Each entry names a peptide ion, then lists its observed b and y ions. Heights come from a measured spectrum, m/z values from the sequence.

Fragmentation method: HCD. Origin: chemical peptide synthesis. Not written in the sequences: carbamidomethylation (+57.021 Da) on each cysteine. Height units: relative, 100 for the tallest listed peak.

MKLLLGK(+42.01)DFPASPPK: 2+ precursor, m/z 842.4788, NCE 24
[244.166,6] y2
[260.143,18] b2
[341.218,100] y3
[373.227,20] b3
[428.250,16] y4
[486.311,29] b4
[596.340,20] y6
[599.395,35] b5
[656.416,5] b6
[712.911,9] y13++
[743.409,27] y7
[826.522,17] b7
[858.436,22] y8
[941.549,6] b8
[1028.541,15] y9
[1085.563,77] y10
[1088.617,9] b9
[1198.647,43] y11
[1311.731,25] y12
[1343.739,47] b12
[1424.815,26] y13

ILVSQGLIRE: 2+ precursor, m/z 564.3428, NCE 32
[148.060,6] y1
[227.175,58] b2
[304.162,8] y2
[326.244,5] b3
[358.208,3] y6++
[401.725,4] y7++
[417.246,5] y3
[530.330,2] y4
[587.351,25] y5
[711.440,1] b7
[715.410,17] y6
[802.442,92] y7
[901.510,100] y8
[1014.594,16] y9

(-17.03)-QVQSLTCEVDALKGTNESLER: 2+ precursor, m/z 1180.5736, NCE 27
[175.119,20] y1
[304.162,7] y2
[339.166,19] b3
[417.246,4] y3
[426.198,24] b4
[504.278,17] y4
[539.282,26] b5
[609.328,3] y11++
[633.320,5] y5
[640.330,54] b6
[666.841,4] y12++
[747.363,13] y6
[800.361,3] b7
[848.411,10] y7
[860.912,19] y15++
[905.432,100] y8
[911.436,30] y16++
[929.403,15] b8
[967.978,14] y17++
[1011.494,16] y18++
[1028.472,21] b9
[1033.527,57] y9
[1075.523,7] y19++
[1143.499,3] b10
[1146.611,31] y10
[1214.536,12] b11
[1217.648,60] y11
[1332.675,36] y12
[1431.744,20] y13
[1560.786,8] y14
[1720.817,9] y15
[1821.865,12] y16

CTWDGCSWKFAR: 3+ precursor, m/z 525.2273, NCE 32
[175.119,18] y1
[246.156,11] y2
[261.163,4] y4++
[262.086,23] b2
[354.203,2] y5++
[393.224,39] y3
[397.719,7] y6++
[448.165,2] b3
[477.734,9] y7++
[506.245,71] y8++
[521.319,32] y4
[563.759,100] y9++
[656.798,63] y10++
[707.322,12] y11++
[707.399,10] y5
[794.431,24] y6
[954.461,5] y7
[1011.483,19] y8
[1126.510,23] y9

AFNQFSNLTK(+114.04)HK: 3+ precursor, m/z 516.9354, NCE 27
[147.113,7] y1
[219.113,19] b2
[284.172,5] y2
[314.182,2] y4++
[333.156,3] b3
[427.746,3] y6++
[461.214,1] b4
[471.262,14] y7++
[526.310,5] y3
[544.796,31] y8++
[608.825,23] y9++
[627.357,13] y4
[665.847,100] y10++
[739.381,10] y11++
[740.441,4] y5
[854.484,5] y6
[941.516,12] y7
[1088.585,12] y8

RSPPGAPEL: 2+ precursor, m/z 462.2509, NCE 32
[132.102,13] y1
[244.140,5] b2
[261.145,4] y2
[283.656,5] b6++
[332.182,4] b7++
[341.193,1] b3
[358.197,29] y3
[429.234,1] y4
[495.267,16] b5
[566.305,100] b6
[663.357,1] b7
[680.361,1] y7
[792.400,22] b8

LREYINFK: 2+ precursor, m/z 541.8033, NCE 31
[147.113,31] y1
[270.192,5] b2
[294.181,32] y2
[395.216,3] b6++
[399.235,4] b3
[408.224,12] y3
[468.751,4] b7++
[521.308,3] y4
[562.298,27] b4
[675.382,43] b5
[684.372,3] y5
[789.425,100] b6
[813.414,7] y6
[936.494,25] b7

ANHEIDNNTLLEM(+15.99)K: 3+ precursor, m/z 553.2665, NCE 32
[147.113,10] y1
[186.087,4] b2
[268.641,2] y4++
[294.148,47] y2
[323.146,18] b3
[325.183,5] y5++
[340.654,2] b6++
[375.707,1] y6++
[397.675,4] b7++
[423.191,27] y3
[452.189,38] b4
[454.696,8] b8++
[505.220,11] b9++
[536.275,100] y4
[547.263,5] y9++
[565.273,27] b5
[649.359,58] y5
[680.300,25] b6
[750.407,15] y6
[794.343,27] b7
[864.450,2] y7
[908.386,17] b8
[1009.433,10] b9

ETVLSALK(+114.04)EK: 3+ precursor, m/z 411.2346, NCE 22
[147.113,66] y1
[231.098,6] b2
[259.650,9] y3++
[276.155,93] y2
[316.192,31] y4++
[330.166,5] b3
[351.711,24] y5++
[395.227,100] y6++
[443.250,9] b4
[451.769,87] y7++
[501.303,28] y8++
[518.293,96] y3
[601.319,11] b6
[631.377,59] y4
[702.414,38] y5
[789.446,45] y6
[902.531,5] y7

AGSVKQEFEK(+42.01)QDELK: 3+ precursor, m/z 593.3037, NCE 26
[129.066,20] b2
[147.113,22] y1
[216.098,10] b3
[260.197,21] y2
[315.166,6] b4
[316.666,3] y5++
[350.685,9] b7++
[389.239,9] y3
[401.719,32] y6++
[424.219,5] b8++
[443.261,2] b5
[466.240,13] y7++
[488.740,6] b9++
[504.266,35] y4
[539.774,18] y8++
[571.320,10] b6
[573.793,12] b10++
[632.325,72] y5
[637.822,2] b11++
[668.325,2] y10++
[695.336,7] b12++
[700.362,70] b7
[732.372,65] y11++
[759.857,2] b13++
[781.907,28] y12++
[802.430,100] y6
[816.399,20] b14++
[825.423,69] y13++
[847.431,29] b8
[853.933,83] y14++
[931.473,72] y7
[976.473,22] b9
[1078.542,14] y8
[1146.579,6] b10
[1207.584,8] y9
[1335.643,3] y10

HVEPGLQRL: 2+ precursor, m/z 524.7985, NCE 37
[132.102,15] y1
[237.135,49] b2
[288.203,7] y2
[366.177,14] b3
[633.336,9] b6
[683.420,100] y6
[812.462,63] y7
[911.531,35] y8

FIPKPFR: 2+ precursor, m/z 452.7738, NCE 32
[175.119,13] y1
[261.160,5] b2
[322.698,30] y5++
[379.240,2] y6++
[419.240,60] y3
[547.335,5] y4
[644.388,100] y5

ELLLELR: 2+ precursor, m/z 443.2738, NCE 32
[175.119,20] y1
[243.134,28] b2
[265.668,3] y4++
[288.203,66] y2
[322.211,2] y5++
[356.218,6] b3
[417.246,79] y3
[530.330,100] y4
[643.414,75] y5
[756.498,3] y6

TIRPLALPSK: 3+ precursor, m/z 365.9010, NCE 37
[147.113,56] y1
[166.102,11] y3++
[186.124,8] b3++
[215.139,7] b2
[234.145,100] y2
[234.650,2] b4++
[331.198,92] y3
[371.240,48] b3
[441.282,2] y8++
[444.282,7] y4
[468.293,7] b4
[515.319,2] y5
[581.377,42] b5
[652.414,49] b6
[765.498,2] b7